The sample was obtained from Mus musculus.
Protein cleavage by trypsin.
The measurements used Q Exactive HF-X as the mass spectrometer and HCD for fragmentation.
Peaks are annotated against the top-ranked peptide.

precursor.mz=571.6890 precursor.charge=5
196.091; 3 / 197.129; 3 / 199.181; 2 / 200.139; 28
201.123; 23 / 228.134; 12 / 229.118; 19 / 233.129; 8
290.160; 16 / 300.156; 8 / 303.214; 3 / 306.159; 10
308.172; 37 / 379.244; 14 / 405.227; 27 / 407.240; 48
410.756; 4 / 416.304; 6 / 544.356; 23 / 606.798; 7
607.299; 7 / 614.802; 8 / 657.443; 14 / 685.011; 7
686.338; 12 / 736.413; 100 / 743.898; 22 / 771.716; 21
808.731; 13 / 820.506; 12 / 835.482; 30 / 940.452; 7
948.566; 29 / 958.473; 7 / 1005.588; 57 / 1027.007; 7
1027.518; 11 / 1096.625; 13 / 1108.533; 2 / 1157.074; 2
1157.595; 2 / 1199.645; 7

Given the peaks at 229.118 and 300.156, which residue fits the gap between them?
A gap of 71.038 fits alanine (A), residue mass 71.037.

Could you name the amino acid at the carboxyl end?
Lysine (K).

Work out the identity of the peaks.
303.214 y2 | 416.304 y3 | 544.356 y4 | 657.443 y5 | 820.506 y6 | 410.756 y6^2 | 1096.625 y8 | 958.473 y15^2 | 1027.007 y16^2 | 685.011 y16^3 | 1108.533 y17^2 | 1157.074 y18^2 | 771.716 y18^3 | 229.118 b2 | 300.156 b3 | 200.139 y3-NH3^2 | 201.123 a2 | 1027.518 y16^2 13C

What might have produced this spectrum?
LDAIEPYHSDRSNPYFEYLQIRK
Posterior probability: 0.99
Apparently also in the isolation window: HGLVPFAFVR [z=2] - 308.172 b3 | 407.240 b4 | 736.413 y6 | 835.482 y7 | 948.566 y8 | 1005.588 y9